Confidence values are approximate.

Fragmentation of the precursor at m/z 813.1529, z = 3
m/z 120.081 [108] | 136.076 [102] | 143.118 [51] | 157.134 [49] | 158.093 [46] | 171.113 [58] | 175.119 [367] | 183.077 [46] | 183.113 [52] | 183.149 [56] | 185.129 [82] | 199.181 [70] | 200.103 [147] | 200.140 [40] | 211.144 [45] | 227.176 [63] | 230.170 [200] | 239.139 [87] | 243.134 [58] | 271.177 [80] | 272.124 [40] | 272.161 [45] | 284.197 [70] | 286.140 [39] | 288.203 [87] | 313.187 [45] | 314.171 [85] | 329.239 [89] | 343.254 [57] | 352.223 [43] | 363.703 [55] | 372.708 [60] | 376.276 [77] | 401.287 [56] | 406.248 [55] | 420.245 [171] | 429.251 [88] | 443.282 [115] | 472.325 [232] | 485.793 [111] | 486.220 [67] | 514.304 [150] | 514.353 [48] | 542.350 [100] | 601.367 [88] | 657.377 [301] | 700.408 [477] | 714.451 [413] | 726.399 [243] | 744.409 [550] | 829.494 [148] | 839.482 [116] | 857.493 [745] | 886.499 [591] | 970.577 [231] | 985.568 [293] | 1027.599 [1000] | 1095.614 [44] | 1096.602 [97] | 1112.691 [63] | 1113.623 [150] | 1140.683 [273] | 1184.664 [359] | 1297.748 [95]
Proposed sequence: [+229.1629]-VNVDSLLGLIAQVGDLEALIR (confidence 90%)
Modifications: a TMT 6/10/11-plex tag on the N-terminus | Molecular formula: C106[13C]4H190N27[15N]O33 | Calculated monoisotopic mass: 2436.4155 Da | Share of listed intensity explained: 80% | Bond coverage: 19 of 20 | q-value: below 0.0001 | From protein: DUF1400 domain-containing protein (Synpcc7942_2609, Q31JY0) | Precursor neutral mass: 2436.437 Da | Residues whose order the peaks leave open: G14-D15
Annotated peaks: 143.12 int. LG-CO, 157.13 int. IA-CO, 158.09 y1-NH3, 171.11 int. LG, 175.12 y1, 185.13 int. IA, 199.18 int. LL-CO, 200.10 int. AQ, 227.18 int. LL, 230.17 tag ion, 243.13 int. LE, 271.18 y2-NH3, 272.12 int. VGD, 284.20 int. LLG, 286.14 int. GDL, 288.20 y2, 313.19 int. IAQ, 314.17 int. LEA, 329.24 b1, 401.29 y3, 443.28 b2, 472.33 y4, 514.35 a3, 542.35 b3, 601.37 y5, 657.38 b4, 714.45 y6, 726.40 b5-H2O, 744.41 b5, 829.49 a6, 839.48 b6-H2O, 857.49 b6, 886.50 y8, 970.58 b7, 985.57 y9, 1027.60 b8, 1095.61 y10-H2O, 1096.60 y10-NH3, 1112.69 a9, 1113.62 y10, 1140.68 b9, 1184.66 y11, 1297.75 y12

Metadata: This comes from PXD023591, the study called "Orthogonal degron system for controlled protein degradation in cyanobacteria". organism=Synechococcus elongatus PCC 7942 = FACHB-805. The sample: strain: PCC 7942; method: TMT labelling, nanoLC-MS/MS Q Exactive HF-X, HCD DDA; mixed conditions: uninduced, 2 h induced, 4 h induced degron system (3 replicates each). Cleaved with trypsin.